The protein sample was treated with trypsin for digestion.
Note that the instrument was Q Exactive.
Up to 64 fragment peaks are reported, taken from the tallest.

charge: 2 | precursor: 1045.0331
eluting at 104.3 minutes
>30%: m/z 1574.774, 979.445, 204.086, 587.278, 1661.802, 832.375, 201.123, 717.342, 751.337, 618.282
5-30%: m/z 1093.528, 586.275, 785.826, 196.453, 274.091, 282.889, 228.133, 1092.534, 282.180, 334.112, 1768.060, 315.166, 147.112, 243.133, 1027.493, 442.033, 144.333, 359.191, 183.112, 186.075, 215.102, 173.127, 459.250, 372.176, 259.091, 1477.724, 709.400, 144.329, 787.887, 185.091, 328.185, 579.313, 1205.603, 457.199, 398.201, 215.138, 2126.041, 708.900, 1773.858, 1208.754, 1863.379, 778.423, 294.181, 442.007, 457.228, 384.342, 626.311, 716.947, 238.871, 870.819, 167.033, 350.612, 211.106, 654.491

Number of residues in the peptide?
The peptide has 19 residues.

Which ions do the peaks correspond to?
147.112 → y1
173.127 → a2
183.112 → b2-H2O
201.123 → b2
282.180 → b3-H2O
315.166 → internal-VQS
457.199 → internal-DVNQ
618.282 → y5
717.342 → y6
787.887 → y14(2+)
832.375 → y7
979.445 → y8
1092.534 → y9
1093.528 → y9 isotope
1205.603 → y10
1477.724 → y13
1574.774 → y14
1661.802 → y15

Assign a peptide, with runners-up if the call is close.
  VTVQSPSGQLIFDVNQDNK (prob. 99%)